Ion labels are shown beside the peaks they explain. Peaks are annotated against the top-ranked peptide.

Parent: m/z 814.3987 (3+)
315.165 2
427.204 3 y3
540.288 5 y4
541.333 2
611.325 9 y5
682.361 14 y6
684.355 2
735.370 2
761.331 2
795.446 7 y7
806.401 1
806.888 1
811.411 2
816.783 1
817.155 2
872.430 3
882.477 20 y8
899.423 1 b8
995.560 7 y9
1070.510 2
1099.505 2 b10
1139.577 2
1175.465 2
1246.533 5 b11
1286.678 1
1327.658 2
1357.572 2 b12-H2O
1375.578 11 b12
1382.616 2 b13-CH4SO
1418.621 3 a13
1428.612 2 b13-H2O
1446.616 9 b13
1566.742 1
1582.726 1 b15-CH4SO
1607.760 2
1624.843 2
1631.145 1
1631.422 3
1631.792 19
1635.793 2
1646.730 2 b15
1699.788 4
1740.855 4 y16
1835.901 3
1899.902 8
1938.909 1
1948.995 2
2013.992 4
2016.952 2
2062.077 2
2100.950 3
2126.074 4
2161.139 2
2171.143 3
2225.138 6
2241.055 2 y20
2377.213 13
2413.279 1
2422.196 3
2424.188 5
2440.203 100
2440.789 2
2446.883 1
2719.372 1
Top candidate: LSFTDHPTAEM(ox)EAISLAALHDR - near certain, 99%
PTMs: oxidation on M11
Precursor error: +2.0 ppm
Share of listed intensity explained: 32%
Backbone bonds with an ion: 13 of 21
Protein match: Phosphoribosylformylglycinamidine synthase (Pfas, Q5SUR0)
Organism: Mus musculus

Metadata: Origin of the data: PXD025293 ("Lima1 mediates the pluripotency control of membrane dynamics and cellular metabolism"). Sampled organism(s): Mus musculus. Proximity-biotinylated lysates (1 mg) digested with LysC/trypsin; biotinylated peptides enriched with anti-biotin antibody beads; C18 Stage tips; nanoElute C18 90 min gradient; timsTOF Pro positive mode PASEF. Sample details: treatment: proximity-dependent biotinylation of Lima1 interactors; extract: anti-biotin antibody enrichment of biotinylated peptides. Protease used: trypsin. The mass spectrometer used for acquisition was timsTOF Pro. Fragment peaks have been charge-reduced to 1+ wherever their charge could be determined.